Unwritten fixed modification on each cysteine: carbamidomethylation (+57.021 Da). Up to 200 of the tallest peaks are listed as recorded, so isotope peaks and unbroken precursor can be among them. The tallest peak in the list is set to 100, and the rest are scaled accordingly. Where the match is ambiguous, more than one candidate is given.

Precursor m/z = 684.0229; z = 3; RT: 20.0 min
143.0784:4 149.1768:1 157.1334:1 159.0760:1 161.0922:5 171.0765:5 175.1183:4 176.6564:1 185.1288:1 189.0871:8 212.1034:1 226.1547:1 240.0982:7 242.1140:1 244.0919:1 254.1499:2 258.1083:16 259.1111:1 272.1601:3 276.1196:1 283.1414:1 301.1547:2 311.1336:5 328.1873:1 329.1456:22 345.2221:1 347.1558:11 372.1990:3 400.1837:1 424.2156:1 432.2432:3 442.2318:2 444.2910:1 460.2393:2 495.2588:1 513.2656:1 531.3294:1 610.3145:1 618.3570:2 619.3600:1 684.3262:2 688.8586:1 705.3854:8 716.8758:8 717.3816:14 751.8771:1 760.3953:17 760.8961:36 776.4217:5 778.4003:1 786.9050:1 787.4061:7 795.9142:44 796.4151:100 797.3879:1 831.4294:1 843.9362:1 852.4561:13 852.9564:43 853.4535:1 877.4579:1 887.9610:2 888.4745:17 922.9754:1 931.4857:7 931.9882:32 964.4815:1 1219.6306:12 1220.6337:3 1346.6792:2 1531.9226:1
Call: STSAIASGRPGTSTASSSVVAR
Estimated confidence: very high
Modified residues: none; Formula: C82H144N28O33; Calculated mass: 2049.0451 Da; Share of listed intensity explained: 45%; Cleavages seen: 15 of 21; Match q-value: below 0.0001; Protein's organism: Sordaria macrospora
Ion assignments: 175.1183: y1; 345.2221: y3; 444.2910: y4; 531.3294: y5; 618.3570: y6; 705.3854: y7; 776.4217: y8; 877.4579: y9; 1219.6306: y13; 610.3145: y13^2; 716.8758: y15^2; 760.3953: y16^2; 795.9142: y17^2; 852.4561: y18^2; 887.9610: y19^2; 931.4857: y20^2; 189.0871: b2; 276.1196: b3; 347.1558: b4; 460.2393: b5; 831.4294: b9; 751.8771: y16-NH3^2; 786.9050: y17-H2O^2; 787.4061: y17-NH3^2; 843.9362: y18-NH3^2; 922.9754: y20-NH3^2; 171.0765: b2-H2O; 258.1083: b3-H2O; 329.1456: b4-H2O; 442.2318: b5-H2O; 513.2656: b6-H2O; 161.0922: a2; 432.2432: a5; 157.1334: internal-AI-CO; 159.0760: internal-SA; 185.1288: internal-AI; 254.1499: internal-SAI-H2O; 272.1601: internal-SAI; 372.1990: internal-ASGR; 259.1111: b3-H2O iso1; 619.3600: y6 iso1; 1220.6337: y13 iso1

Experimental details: Species sampled: Sordaria macrospora. Sample details: strain: R19027 (wild type); genotype: wild type; genome: PRJNA391581; material: mycelium; time: 7 days; medium: BMM liquid medium; method: trypsin digestion, pH 8. The digestion used trypsin.